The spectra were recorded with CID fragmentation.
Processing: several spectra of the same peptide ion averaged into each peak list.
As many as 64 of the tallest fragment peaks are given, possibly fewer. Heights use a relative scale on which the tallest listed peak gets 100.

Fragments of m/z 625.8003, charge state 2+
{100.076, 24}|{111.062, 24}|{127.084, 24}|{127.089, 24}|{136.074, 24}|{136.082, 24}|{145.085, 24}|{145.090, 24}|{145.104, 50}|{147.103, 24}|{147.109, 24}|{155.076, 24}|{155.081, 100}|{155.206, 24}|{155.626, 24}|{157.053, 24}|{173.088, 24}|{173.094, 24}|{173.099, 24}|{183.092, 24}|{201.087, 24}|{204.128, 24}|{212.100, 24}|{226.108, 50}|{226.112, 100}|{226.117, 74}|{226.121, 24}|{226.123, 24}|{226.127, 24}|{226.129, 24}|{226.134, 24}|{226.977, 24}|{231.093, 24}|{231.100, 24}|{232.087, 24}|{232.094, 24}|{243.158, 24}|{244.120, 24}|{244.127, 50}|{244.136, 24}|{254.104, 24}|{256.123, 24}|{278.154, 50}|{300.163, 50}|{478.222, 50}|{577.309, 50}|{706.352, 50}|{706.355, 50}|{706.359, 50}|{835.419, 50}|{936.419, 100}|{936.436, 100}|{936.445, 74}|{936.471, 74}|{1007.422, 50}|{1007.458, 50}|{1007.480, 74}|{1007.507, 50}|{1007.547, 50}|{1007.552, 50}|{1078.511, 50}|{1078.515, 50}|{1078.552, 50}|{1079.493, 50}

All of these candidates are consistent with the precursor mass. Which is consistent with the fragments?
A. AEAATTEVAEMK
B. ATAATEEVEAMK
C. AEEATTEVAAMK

Best fit: B

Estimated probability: 0.99
Fragment assignments: {"147.109": "y(1)", "155.081": "b(2)-H2O", "173.094": "b(2)", "226.117": "b(3)-H2O", "244.127": "b(3)", "278.154": "y(2)", "478.222": "y(4)", "577.309": "y(5)", "706.352": "y(6)", "835.419": "y(7)", "936.436": "y(8)", "1007.480": "y(9)", "1078.511": "y(10)"}